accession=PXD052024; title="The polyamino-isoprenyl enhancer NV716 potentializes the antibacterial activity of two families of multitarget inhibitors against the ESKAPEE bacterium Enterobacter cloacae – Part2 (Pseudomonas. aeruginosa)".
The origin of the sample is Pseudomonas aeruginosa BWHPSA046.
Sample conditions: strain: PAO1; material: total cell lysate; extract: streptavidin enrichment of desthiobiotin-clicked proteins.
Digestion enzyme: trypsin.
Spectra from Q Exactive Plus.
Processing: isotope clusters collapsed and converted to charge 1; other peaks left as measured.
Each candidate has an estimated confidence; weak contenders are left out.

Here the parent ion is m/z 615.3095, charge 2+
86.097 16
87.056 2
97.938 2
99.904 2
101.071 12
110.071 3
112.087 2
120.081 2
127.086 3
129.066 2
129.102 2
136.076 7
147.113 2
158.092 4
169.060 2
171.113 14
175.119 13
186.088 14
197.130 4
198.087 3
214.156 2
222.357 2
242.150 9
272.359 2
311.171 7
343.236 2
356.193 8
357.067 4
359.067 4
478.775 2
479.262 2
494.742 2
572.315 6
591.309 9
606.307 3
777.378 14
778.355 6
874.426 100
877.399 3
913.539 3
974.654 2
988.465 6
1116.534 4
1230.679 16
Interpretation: IGANPGESTLDR (confidence 0.99)
Share of listed intensity explained: 72%; Cleavages seen: 7 of 11; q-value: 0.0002; Protein's organism: Pseudomonas aeruginosa
What each peak is:
* 86.097 = immonium L/I
* 87.056 = immonium N
* 101.071 = int. GA-28
* 112.087 = immonium R-17
* 129.066 = int. GA
* 158.092 = y1-17
* 171.113 = b2
* 175.119 = y1
* 186.088 = int. AN
* 214.156 = a3
* 242.150 = b3
* 356.193 = b4
* 494.742 = y9^2
* 591.309 = y5
* 606.307 = parent-18^2
* 777.378 = y7
* 874.426 = y8
* 988.465 = y9
* 1116.534 = y11